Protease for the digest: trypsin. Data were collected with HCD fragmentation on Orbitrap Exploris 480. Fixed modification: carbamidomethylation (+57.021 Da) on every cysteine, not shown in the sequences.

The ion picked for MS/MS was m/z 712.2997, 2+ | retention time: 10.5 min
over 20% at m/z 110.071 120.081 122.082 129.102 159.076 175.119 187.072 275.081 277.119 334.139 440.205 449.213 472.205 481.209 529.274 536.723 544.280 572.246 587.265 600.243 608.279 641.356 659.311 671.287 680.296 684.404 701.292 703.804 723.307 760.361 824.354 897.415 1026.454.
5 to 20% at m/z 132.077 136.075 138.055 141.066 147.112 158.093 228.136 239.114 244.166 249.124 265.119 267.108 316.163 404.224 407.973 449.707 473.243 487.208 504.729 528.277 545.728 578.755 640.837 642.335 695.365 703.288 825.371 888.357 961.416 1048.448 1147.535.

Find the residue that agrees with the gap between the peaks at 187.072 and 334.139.
The step is 147.067; phenylalanine (F) has residue mass 147.068 and matches it.

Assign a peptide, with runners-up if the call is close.
GEFEHTDANTM(ox)R
Chance of being right: 0.99

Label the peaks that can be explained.
175.119 (y1); 608.279 (y5); 723.307 (y6); 824.354 (y7); 961.416 (y8); 481.209 (y8^2); 545.728 (y9^2); 187.072 (b2); 334.139 (b3); 600.243 (b5); 701.292 (b6); 158.093 (y1-NH3); 473.243 (y4-CH4SO); 544.280 (y5-CH4SO); 659.311 (y6-CH4SO); 760.361 (y7-CH4SO); 897.415 (y8-CH4SO); 449.213 (y8-CH4SO^2); 472.205 (y8-H2O^2); 1026.454 (y9-CH4SO); 536.723 (y9-H2O^2); 159.076 (a2); 572.246 (a5); 680.296 (prec-CH4SO^2); 703.288 (prec-H2O^2); 110.071 (immonium H); 120.081 (immonium F)

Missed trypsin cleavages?
There are none.